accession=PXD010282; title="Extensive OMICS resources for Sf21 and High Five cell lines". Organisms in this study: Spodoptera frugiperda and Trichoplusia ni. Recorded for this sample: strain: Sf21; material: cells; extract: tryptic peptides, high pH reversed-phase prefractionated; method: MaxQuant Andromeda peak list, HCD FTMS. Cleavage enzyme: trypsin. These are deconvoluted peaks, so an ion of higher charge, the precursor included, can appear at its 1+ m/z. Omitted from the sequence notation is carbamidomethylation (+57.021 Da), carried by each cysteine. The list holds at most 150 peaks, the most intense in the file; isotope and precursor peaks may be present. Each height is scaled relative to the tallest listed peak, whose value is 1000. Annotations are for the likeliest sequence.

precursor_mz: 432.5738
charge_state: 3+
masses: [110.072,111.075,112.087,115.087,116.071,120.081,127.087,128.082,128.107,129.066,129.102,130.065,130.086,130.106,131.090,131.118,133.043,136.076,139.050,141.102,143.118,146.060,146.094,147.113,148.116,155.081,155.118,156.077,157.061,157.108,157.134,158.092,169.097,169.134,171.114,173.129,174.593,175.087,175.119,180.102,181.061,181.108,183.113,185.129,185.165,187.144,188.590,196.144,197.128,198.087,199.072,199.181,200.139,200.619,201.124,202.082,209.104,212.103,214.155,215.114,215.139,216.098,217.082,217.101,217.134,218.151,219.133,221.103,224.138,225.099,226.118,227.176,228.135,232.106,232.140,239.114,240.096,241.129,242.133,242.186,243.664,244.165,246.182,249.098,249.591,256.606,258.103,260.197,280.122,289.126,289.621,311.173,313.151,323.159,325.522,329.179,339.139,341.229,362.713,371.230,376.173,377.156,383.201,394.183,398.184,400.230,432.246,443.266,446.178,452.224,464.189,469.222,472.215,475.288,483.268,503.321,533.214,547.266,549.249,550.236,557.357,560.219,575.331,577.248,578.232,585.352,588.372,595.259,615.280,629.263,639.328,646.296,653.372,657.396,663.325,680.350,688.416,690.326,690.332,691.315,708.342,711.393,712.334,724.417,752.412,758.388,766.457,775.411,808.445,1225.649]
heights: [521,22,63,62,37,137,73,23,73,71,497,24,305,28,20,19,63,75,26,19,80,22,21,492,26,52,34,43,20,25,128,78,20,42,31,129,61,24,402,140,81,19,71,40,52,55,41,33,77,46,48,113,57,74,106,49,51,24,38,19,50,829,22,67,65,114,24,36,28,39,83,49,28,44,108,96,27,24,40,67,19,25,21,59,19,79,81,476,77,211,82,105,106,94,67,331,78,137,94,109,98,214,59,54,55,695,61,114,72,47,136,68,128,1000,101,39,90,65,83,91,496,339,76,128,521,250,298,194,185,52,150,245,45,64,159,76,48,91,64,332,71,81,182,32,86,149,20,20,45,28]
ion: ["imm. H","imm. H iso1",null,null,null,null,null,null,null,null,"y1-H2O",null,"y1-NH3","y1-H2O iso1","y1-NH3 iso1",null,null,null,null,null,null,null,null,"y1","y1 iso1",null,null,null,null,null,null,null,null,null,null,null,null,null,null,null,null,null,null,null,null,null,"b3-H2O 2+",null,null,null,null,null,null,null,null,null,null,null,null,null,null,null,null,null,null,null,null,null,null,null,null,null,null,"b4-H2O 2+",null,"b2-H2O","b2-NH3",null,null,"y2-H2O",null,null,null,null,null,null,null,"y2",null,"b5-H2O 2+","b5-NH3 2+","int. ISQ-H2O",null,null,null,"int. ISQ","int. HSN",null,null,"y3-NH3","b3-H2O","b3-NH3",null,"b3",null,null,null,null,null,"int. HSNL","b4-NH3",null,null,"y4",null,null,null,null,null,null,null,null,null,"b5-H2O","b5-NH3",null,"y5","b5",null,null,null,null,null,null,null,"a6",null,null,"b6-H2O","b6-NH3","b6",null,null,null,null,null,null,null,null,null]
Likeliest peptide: QQHSNLISQIK
Confidence: confident
PTMs: none | Chemical formula: C55H94N18O18 | Monoisotopic mass: 1294.6993 Da | Explained intensity: 40% | Backbone bonds with an ion: 6 of 10 | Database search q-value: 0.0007